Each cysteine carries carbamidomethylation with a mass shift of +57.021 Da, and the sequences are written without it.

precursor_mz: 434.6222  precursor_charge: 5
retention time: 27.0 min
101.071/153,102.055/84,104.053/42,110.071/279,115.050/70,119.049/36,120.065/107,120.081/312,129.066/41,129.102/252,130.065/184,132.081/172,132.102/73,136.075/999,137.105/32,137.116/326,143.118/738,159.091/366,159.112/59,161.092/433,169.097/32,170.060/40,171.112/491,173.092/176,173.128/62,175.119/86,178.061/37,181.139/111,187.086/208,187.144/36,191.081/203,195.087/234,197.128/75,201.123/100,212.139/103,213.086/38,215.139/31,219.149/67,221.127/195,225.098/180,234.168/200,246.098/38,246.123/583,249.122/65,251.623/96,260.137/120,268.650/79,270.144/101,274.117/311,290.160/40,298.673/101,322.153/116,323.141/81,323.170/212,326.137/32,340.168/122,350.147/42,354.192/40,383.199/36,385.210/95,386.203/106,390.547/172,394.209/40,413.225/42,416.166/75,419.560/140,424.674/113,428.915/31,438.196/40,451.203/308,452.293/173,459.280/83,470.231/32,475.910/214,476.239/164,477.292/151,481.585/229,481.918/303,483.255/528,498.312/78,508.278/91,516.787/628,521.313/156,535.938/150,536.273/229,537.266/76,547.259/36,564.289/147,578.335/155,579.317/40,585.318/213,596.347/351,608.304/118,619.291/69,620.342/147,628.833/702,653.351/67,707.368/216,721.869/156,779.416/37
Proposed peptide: GHQQLYWSHPRKFGQGSR 0.99
Elemental formula: C97H141N33O25
Monoisotopic mass: 2168.0776 Da
Matched intensity: 36%
Bonds covered: 10 of 17
From protein: Small ribosomal subunit protein uS14 (RPS29, P62273)
Organism: Homo sapiens
Neutral mass: 2168.075 Da
Order taken from the database: G1-H2, P10-R11, K12-S17
Assigned peaks: {"101.071": "imm(Q)", "110.071": "imm(H)", "120.081": "imm(F)", "136.075": "imm(Y)", "159.091": "imm(W)", "175.119": "y1", "195.087": "b2", "323.141": "b3", "390.547": "y10³⁺", "419.560": "y11³⁺", "451.203": "b4", "481.585": "y12³⁺", "481.918": "y12³⁺ M+1", "508.278": "y9-NH3²⁺", "516.787": "y9²⁺", "535.938": "y13³⁺", "536.273": "y13³⁺ M+1", "547.259": "b5-NH3", "564.289": "b5", "585.318": "y10²⁺", "628.833": "y11²⁺", "721.869": "y12²⁺", "779.416": "y7"}

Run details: Derived from Homo sapiens. Protease for the digest: trypsin. Note that fragmentation was by HCD.